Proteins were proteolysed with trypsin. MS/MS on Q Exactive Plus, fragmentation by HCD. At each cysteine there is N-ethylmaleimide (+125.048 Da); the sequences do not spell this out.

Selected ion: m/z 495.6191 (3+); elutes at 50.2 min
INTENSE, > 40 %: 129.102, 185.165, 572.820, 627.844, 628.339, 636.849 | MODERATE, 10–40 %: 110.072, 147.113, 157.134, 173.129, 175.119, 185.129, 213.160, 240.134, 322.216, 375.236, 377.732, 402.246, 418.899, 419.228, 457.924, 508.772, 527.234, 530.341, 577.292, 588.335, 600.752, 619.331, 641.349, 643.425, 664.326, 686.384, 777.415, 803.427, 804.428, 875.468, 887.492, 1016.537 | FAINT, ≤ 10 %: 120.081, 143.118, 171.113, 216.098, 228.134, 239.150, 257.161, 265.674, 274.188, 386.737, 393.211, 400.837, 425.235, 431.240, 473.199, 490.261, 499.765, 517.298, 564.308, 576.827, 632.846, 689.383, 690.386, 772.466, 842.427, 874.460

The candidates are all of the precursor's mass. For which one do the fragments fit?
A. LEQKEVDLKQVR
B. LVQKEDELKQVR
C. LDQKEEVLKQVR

Answer B: LVQKEDELKQVR.

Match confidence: firm
Fragment annotation: {"175.119": "y1", "185.165": "a2", "213.160": "b2", "228.134": "VQ internal", "257.161": "y2-17", "265.674": "y4^2+", "274.188": "y2", "322.216": "y5^2+", "377.732": "y6-18^2+", "386.737": "y6^2+", "402.246": "y3", "457.924": "y11^3+", "499.765": "y8-18^2+", "508.772": "y8^2+", "530.341": "y4", "564.308": "y9-17^2+", "572.820": "y9^2+", "627.844": "y10-18^2+", "628.339": "y10-17^2+", "636.849": "y10^2+", "643.425": "y5", "686.384": "y11^2+", "772.466": "y6", "842.427": "b7", "887.492": "y7", "1016.537": "y8"}